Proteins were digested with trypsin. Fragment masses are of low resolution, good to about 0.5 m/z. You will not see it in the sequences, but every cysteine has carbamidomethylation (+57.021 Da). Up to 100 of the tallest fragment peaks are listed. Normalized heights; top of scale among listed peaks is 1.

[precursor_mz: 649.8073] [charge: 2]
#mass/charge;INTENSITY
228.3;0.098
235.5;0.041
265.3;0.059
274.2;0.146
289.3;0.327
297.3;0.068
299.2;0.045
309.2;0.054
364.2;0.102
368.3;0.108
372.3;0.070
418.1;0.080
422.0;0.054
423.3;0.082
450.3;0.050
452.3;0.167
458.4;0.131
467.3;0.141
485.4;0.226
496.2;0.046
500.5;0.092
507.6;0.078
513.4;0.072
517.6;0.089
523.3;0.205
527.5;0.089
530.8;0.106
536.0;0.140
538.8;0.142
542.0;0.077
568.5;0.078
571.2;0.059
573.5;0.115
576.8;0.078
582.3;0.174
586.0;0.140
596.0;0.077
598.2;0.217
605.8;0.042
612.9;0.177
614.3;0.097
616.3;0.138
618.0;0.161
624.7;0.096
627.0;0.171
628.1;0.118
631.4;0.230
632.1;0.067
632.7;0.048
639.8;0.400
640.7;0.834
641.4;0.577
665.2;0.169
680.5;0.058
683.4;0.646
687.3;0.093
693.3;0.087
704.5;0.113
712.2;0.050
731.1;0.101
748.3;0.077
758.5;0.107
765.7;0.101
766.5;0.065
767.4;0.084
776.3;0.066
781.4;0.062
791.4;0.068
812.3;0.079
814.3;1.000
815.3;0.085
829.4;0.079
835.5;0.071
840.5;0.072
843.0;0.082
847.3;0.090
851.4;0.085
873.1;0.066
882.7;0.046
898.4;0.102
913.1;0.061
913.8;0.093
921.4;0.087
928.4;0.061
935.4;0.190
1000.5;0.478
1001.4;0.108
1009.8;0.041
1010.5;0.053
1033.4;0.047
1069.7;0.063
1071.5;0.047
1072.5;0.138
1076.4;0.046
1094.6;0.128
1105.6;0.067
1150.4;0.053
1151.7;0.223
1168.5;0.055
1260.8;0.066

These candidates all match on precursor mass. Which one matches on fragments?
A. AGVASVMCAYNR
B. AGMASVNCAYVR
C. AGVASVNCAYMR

Selected: A, AGVASVMCAYNR. Ion types: b and y; matched: 19 for A, 7 for B and 11 for C.

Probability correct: 99%
Assigned peaks: {"289.3": "y2", "452.3": "y3", "523.3": "y4", "683.4": "y5", "814.3": "y6", "1000.5": "y8", "1071.5": "y9", "586.0": "y10++", "614.3": "y11++", "228.3": "b3", "299.2": "b4", "485.4": "b6", "616.3": "b7", "776.3": "b8", "847.3": "b9", "1010.5": "b10", "665.2": "y5-H2O", "368.3": "b5-H2O", "467.3": "b6-H2O", "829.4": "b9-H2O", "748.3": "a8", "640.7": "prec-H2O++", "815.3": "y6 isotope", "1001.4": "y8 isotope"}